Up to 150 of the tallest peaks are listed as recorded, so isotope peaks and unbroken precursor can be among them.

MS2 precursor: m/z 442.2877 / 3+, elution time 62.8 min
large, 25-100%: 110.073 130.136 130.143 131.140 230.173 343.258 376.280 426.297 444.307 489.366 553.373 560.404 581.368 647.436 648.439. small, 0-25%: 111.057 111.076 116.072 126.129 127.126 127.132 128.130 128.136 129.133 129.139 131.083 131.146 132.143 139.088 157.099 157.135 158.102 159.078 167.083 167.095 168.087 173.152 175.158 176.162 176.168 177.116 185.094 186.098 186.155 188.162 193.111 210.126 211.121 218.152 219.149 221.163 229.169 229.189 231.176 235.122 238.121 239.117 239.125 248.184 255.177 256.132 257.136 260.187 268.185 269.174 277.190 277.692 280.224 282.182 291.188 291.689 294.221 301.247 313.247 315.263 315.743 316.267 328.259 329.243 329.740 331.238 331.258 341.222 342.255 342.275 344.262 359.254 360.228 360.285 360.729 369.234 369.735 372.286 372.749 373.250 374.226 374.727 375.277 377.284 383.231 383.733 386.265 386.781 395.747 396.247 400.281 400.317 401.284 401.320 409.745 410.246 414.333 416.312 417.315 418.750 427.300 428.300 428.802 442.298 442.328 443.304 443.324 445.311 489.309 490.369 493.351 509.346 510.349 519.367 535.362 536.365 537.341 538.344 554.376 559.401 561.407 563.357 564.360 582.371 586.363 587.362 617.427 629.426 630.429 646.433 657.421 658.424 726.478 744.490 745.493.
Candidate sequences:
#1 [+229.1629]-LTHPSALK[+229.1629] - 99%
Calculated mass: 1323.8280 Da | Precursor error: +10.0 ppm | Source protein: Ferredoxin (Dhaf_3879, B8FSA7) | Location: 459-466 | Protein's organism: Desulfitobacterium hafniense | Measured neutral mass: 1323.841 Da
Identified fragments: 444.31 b2, 647.44 y4, 376.28 y1, 230.17 tag ion, 343.26 b1, 560.40 y3, 489.37 y2, 581.37 b3, 553.37 a3, 110.07 imm. H, 130.14 tag reporter, 131.14 tag reporter, 130.14 tag reporter, 648.44 y4 iso1, 426.30 b2-18, 315.26 a1, 157.10 int(PS-28), 131.15 tag reporter, 445.31 b2 iso1, 127.13 tag reporter, 127.13 tag reporter, 128.13 tag reporter, 416.31 a2, 126.13 tag reporter, 129.13 tag reporter, 129.14 tag reporter, 185.09 int(PS), 744.49 y5, 167.08 int(PS-18), 561.41 y3 iso1, 128.14 tag reporter, 238.12 int(PSA-18), 582.37 b3 iso1, 374.23 b5-18(2+), 256.13 int(PSA), 554.38 a3 iso1, 490.37 y2 iso1, 377.28 y1 iso1, 563.36 b3-18, 291.19 b3(2+), 344.26 b1 iso1, 629.43 y4-18, 745.49 y5 iso1, 374.73 b5-18(2+) iso1, 427.30 b2-18 iso1, 383.23 b5(2+), 231.18 tag ion iso1, 211.12 int(TH-28), 417.32 a2 iso1, 372.75 y5(2+), 409.75 b6-18(2+), 564.36 b3-18 iso1, 316.27 a1 iso1, 235.12 int(HP), 383.73 b5(2+) iso1, 630.43 y4-18 iso1, 291.69 b3(2+) iso1, 131.08 int(SA-28), 239.12 int(TH), 158.10 int(PS-28) iso1, 726.48 y5-18, 111.08 imm. H iso1, 359.25 y1-17, 410.25 b6-18(2+) iso1, 373.25 y5(2+) iso1, 159.08 int(SA), 168.09 int(PS-18) iso1, 239.13 int(PSA-18) iso1, 257.14 int(PSA) iso1, 186.10 int(PS) iso1, 132.14 tag reporter iso1, 282.18 b3-18(2+), 418.75 b6(2+)

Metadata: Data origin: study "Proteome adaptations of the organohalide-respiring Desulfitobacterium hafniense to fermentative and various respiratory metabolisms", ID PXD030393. The specimen is from Desulfitobacterium hafniense DCB-2. Conditions of this sample: strain: DCB-2; material: cells; extract: OFF-Gel peptide fraction; fraction: 12. Peptides were produced with trypsin as the protease. Fragmentation by HCD; spectra measured on Orbitrap Fusion Lumos.